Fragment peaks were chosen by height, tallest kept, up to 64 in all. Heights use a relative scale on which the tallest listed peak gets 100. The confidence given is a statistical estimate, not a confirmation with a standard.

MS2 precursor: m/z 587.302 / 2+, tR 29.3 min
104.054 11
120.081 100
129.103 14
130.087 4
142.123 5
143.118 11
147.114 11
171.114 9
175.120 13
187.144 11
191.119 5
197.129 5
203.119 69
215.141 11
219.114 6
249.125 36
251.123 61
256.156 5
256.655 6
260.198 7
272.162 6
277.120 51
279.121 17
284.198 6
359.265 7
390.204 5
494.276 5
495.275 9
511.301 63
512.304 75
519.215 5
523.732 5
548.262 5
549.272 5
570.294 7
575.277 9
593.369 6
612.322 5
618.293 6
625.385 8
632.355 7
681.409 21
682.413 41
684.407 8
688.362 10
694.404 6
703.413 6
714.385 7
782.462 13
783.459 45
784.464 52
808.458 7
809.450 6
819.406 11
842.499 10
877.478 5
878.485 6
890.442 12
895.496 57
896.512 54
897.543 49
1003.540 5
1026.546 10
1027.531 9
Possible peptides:
#1 FMSNTSFVLK, fairly confident
Mods: none
Explained intensity: 28%
Backbone bonds with an ion: 8 of 9
Source protein: Transcriptional regulator (C3Y92_19075, A0A4P6HUQ1)
Neutral mass: 1172.589 Da
Peak annotations: y1 147.114, y2 260.198, y3 359.265, y5 593.369, y6 694.404, y7 808.458, y8 895.496, y9 1026.546, b2 279.121, y1-H2O 129.103, y1-NH3 130.087, y8-H2O 877.478, a2 251.123, imm(M) 104.054, imm(F) 120.081
Probable co-eluting peptide: FELTGLPPAAR/2 at m/z 586.33, with y1 175.120, b2 277.120, b3 390.204, y5 511.301, y7 681.409, y8 782.462

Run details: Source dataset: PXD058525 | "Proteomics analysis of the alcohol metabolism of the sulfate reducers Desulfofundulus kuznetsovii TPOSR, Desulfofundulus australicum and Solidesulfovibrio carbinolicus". Conditions of this sample: material: cells; genotype: wild type; treatment: electron donor: methanol; dose: 20 mM; medium: sulfate basal medium with cobalt and vitamin B12; time: mid-exponential phase. Proteins were proteolysed with trypsin. The spectra come from Orbitrap Exploris 480, and fragmentation was by HCD.